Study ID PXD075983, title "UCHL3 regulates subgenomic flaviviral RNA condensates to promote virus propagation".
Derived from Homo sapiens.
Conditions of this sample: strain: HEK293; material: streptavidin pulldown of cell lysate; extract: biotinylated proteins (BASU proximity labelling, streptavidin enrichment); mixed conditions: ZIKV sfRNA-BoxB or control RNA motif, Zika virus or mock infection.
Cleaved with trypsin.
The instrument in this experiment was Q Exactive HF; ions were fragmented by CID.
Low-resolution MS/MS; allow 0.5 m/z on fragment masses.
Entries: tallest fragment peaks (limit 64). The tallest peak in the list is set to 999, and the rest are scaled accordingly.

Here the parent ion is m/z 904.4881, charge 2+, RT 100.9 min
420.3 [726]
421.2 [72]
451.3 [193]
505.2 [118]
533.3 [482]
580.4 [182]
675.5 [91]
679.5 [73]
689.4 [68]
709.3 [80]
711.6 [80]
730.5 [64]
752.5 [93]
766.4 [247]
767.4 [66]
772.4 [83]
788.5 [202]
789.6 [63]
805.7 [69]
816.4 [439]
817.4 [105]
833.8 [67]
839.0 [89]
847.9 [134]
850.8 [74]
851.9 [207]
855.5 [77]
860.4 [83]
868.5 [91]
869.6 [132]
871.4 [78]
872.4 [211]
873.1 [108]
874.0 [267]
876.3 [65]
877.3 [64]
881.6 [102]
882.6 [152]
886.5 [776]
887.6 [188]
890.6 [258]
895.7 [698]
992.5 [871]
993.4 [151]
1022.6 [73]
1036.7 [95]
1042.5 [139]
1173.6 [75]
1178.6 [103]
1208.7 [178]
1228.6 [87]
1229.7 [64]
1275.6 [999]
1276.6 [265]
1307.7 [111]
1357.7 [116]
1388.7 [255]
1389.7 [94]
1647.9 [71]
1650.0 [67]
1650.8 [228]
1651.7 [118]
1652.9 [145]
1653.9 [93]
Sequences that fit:
1) (+304.21)-DIPWPEGEEK(+304.21) (confidence 99%)
Elemental formula: C70[13C]14H128N14[15N]4O25 | Calculated mass: 1806.9649 Da | Mass error: -1.8 ppm | Intensity explained: 57% | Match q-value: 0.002 | Protein match: Serine/threonine-protein kinase greatwall (MASTL, Q96GX5) | Location: 794-803 | Residues the ladder does not order: P5-E6
Fragment matches: 1275.6 = y8, 992.5 = y6, 420.3 = b1, 895.7 = prec-H2O(2+), 533.3 = b2, 816.4 = b4, 1276.6 = y8 iso1, 1388.7 = y9, 766.4 = y4, 788.5 = a4, 451.3 = y1, 580.4 = y2, 993.4 = y6 iso1, 1042.5 = b6, 505.2 = a2, 1357.7 = b9, 817.4 = b4 iso1, 1178.6 = y7, 1389.7 = y9 iso1, 1228.6 = b8, 709.3 = y3, 421.2 = b1 iso1, 767.4 = y4 iso1, 1229.7 = b8 iso1